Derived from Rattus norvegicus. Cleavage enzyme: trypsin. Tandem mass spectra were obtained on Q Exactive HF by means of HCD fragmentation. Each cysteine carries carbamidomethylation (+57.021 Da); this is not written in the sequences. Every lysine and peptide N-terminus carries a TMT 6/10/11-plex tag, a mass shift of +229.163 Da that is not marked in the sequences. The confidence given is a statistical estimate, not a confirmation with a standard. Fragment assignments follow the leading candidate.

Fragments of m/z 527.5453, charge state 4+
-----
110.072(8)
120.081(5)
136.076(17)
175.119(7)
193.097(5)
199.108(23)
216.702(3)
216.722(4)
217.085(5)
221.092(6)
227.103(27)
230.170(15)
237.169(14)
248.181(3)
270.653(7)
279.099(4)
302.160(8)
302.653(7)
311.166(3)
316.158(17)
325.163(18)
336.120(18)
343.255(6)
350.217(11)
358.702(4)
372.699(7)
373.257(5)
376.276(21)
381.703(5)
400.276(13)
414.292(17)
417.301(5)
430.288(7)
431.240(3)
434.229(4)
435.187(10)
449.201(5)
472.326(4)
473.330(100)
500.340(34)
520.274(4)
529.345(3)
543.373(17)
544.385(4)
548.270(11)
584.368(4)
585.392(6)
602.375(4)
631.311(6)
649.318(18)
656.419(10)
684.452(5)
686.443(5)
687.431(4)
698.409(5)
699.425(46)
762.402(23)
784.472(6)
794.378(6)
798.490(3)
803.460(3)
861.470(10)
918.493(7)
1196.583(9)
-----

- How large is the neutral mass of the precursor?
  The expression (m/z − 1.00728) × 4 evaluates to 2106.152 Da.

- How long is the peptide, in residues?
  A total of 15 residues.

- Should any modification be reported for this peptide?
  Yes. What should be reported: oxidation on M2.

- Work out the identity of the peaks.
  imm. Y (136.076), internal-GY-CO (193.097), internal-PE-CO (199.108), internal-GY (221.092), internal-PE (227.103), whole tag (230.170), y2 2+ (237.169), internal-YD (279.099), internal-GYD (336.120), y4 2+ (350.217), y1 (376.276), b2 (434.229), internal-VGYD (435.187), internal-GYDL (449.201), y2 (473.330), a3 (520.274), b3 (548.270), y3 (602.375), b4-H2O (631.311), b4 (649.318), b5-CH4SO (698.409), y4 (699.425), b5 (762.402), y5 (798.490), b6 (861.470), b7 (918.493), b9 (1196.583)

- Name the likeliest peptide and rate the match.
  GM[Oxidation]NTLVGYDLVPEPK
Match probability: 99%

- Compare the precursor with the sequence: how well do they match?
  From the calculated m/z, 527.5432, an error of +4.0 ppm follows.